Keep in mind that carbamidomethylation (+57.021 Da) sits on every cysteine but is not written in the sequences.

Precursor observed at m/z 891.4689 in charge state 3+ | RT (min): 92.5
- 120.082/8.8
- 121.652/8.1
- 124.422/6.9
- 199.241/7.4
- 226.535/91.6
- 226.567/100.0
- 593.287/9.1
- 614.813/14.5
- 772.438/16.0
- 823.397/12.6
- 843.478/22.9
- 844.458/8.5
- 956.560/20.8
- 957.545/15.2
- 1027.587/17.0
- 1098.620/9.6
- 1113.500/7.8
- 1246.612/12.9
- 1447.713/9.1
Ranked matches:
1. APPTPEPGADLTVAEQAAIAANVELAR | strong
Modifications: none
Calculated monoisotopic mass: 2671.3817 Da
Precursor error: +1.2 ppm
Cleavages seen: 7 of 26
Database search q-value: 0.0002
Precursor neutral mass: 2671.385 Da
Order taken from the database: A1-E6, P7-V13, A14-Q16, A21-R27
Peak assignments: 772.438 y7, 843.478 y8, 956.560 y9, 1027.587 y10, 1098.620 y11, 593.287 b6, 1246.612 b13

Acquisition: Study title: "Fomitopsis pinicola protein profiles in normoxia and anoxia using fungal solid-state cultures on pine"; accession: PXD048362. Derived from Fomitopsis pinicola. The digestion used trypsin. Spectra were acquired on Orbitrap Exploris 480.